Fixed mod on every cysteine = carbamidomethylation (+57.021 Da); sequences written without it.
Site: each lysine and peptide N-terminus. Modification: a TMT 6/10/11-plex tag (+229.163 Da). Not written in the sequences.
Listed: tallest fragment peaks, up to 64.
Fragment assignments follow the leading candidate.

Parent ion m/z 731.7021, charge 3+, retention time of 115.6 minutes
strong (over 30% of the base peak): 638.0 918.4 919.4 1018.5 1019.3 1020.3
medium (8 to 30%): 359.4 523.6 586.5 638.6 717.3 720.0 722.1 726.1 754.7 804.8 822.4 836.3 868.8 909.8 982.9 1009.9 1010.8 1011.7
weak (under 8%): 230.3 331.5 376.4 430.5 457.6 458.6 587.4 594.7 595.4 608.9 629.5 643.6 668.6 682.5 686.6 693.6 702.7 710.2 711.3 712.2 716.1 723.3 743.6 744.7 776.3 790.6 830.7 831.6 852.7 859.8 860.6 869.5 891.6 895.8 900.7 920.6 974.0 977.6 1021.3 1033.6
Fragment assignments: -
Top candidate: unidentified

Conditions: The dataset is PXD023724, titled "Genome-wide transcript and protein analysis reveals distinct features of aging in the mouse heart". The sample was obtained from Mus musculus. Sample conditions: strain: Diversity Outbred; material: heart; mixed in run: 10 mice of ages 6, 12 and 18 months, both sexes. Protease for the digest: trypsin. Precursors were fragmented using CID; instrument: Orbitrap Fusion. Fragments were measured at unit resolution, so match them within 0.5 m/z.